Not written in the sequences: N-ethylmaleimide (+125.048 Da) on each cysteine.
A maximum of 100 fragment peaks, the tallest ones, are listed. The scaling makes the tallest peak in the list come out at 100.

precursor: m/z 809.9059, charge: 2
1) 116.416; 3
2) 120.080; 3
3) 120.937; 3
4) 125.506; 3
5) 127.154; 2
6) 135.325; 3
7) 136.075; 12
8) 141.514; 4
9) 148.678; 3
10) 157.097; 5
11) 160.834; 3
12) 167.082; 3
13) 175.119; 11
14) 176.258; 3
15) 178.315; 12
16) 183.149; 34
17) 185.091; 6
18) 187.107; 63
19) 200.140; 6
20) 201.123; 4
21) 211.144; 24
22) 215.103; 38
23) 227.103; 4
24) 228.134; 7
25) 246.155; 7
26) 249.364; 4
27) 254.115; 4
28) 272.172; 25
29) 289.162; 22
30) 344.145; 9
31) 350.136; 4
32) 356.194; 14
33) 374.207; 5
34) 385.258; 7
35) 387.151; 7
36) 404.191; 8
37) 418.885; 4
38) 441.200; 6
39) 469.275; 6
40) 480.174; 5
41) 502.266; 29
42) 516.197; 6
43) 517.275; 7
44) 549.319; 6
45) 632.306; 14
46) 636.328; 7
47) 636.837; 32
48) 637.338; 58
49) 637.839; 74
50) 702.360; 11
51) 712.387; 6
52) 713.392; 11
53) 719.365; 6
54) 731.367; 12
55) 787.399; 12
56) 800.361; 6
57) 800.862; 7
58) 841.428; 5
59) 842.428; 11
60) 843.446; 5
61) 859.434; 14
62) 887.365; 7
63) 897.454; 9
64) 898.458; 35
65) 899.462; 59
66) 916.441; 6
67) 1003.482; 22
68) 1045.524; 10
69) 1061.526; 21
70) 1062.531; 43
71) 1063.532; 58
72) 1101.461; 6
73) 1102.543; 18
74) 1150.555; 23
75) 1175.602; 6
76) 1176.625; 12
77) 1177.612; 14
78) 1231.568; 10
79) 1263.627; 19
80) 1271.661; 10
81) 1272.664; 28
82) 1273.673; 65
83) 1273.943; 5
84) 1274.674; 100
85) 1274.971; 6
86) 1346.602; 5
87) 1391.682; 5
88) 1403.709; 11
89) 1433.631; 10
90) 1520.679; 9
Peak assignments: 120.080 [F immonium], 175.119 [y1+], 200.140 [a2+], 228.134 [b2+], 356.194 [b3+], 469.275 [b4+], 502.266 [y4+], 632.306 [y11++], 787.399 [y7+], 916.441 [y8+], 1003.482 [y9+], 1150.555 [y10+], 1263.627 [y11+], 1391.682 [y12+]
Likeliest peptide: NLQLFSEGLDPETR
How sure: fairly high
PTMs: none | Chemical formula: C70H111N19O25 | Calculated mass: 1617.7999 Da | Mass error: -1.6 ppm | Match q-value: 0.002 | Precursor neutral mass: 1617.797 Da | Specificity: one end was not made by the enzyme

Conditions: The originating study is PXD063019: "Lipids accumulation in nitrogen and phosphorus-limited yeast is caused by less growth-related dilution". The study covers Yarrowia lipolytica and Rhodotorula toruloides. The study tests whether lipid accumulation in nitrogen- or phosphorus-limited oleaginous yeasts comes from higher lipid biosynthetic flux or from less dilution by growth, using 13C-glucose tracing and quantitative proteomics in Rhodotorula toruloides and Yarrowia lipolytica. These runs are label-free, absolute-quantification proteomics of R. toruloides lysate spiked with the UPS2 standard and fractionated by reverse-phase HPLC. Recorded for this sample: strain: IFO0880; material: cells; method: label-free data-dependent acquisition, Orbitrap Fusion Lumos. Cleavage enzyme: trypsin. The method of fragmentation was HCD.